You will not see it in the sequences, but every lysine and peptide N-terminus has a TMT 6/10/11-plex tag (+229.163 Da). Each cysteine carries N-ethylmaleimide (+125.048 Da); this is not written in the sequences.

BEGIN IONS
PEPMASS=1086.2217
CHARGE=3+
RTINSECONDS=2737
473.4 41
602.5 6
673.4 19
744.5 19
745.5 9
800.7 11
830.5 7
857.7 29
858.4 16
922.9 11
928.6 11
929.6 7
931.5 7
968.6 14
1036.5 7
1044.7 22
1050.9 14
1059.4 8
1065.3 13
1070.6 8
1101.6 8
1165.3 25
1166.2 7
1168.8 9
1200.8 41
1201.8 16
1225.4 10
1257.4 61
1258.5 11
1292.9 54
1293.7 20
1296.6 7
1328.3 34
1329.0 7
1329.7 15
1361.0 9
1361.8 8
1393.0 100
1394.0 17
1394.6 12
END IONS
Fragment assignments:
| m/z | ion |
|---|---|
| 473.4 | y2+ +PK |
| 602.5 | y3+ +E |
| 673.4 | y4+ +A |
| 744.5 | y5+ +A |
| 857.7 | y6+ +L |
| 928.6 | y7+ +A |
| 968.6 | b6+ |
| 922.9 | b13++ |
| 1036.5 | b14++ +C |
| 1165.3 | b16++ +EQ |
| 1200.8 | b17++ +A |
| 1257.4 | b18++ +L |
| 1292.9 | b19++ +A |
| 1328.3 | b20++ +A |
| 1393.0 | b21++ +E |
| 800.7 | b11++ or b4+ |
| 745.5 | y5+ isotope |
| 929.6 | y7+ isotope |
Peptide candidates:
- KAAAPAPEEEM[+15.9949]DECEQALAAEPK 0.99
Mods: oxidation on M11 | Error: +5.7 ppm | Source protein: Elongation factor 1-gamma (Eef1g, Q9D8N0) | Position in protein: 253-275

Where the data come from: Sample source (organism): Mus musculus. Digested with trypsin. Setup: LTQ Orbitrap Velos, CID. Fragment m/z values are accurate only to about 0.5.